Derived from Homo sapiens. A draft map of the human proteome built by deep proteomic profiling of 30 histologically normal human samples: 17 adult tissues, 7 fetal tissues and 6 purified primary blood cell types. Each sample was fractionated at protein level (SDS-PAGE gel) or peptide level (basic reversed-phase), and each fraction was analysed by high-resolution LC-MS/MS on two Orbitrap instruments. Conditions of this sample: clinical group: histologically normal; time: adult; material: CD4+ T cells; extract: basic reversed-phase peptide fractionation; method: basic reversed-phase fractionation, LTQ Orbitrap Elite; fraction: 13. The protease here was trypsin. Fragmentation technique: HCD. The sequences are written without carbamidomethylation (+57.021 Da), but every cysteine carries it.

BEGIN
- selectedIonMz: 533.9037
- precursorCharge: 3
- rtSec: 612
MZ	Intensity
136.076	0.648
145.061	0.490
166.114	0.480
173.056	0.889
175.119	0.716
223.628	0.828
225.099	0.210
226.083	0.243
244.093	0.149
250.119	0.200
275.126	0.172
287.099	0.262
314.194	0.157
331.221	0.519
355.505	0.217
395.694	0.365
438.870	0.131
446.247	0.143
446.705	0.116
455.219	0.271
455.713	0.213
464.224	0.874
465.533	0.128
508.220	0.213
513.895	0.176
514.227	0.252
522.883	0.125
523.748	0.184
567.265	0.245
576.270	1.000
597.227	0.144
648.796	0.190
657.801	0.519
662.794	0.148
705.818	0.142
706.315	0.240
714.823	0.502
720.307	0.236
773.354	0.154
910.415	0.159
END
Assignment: [+42.0106]-ENYSHHTQDDRR
Match confidence: 99%
Modified residues: acetylation on the N-terminus; Chemical formula: C64H94N24O25; Mass error: +4.4 ppm; Protein's organism: Homo sapiens; Residues the ladder does not order: S4-H5, T7-D9
Assigned peaks:
576.270 y9^2+
464.224 y7^2+
223.628 y3^2+
175.119 y1
136.076 imm(Y)
331.221 y2
657.801 y10^2+
714.823 y11^2+
166.114 y2^2+
395.694 y6^2+
455.219 y7-18^2+
567.265 y9-18^2+
706.315 y11-17^2+
455.713 y7-17^2+
225.099 int SH
648.796 y10-18^2+
523.748 y8-18^2+
275.126 int HH
910.415 y7-17
314.194 y2-17
773.354 y6-17
244.093 int QD
446.247 y3
705.818 y11-18^2+
438.870 y10^3+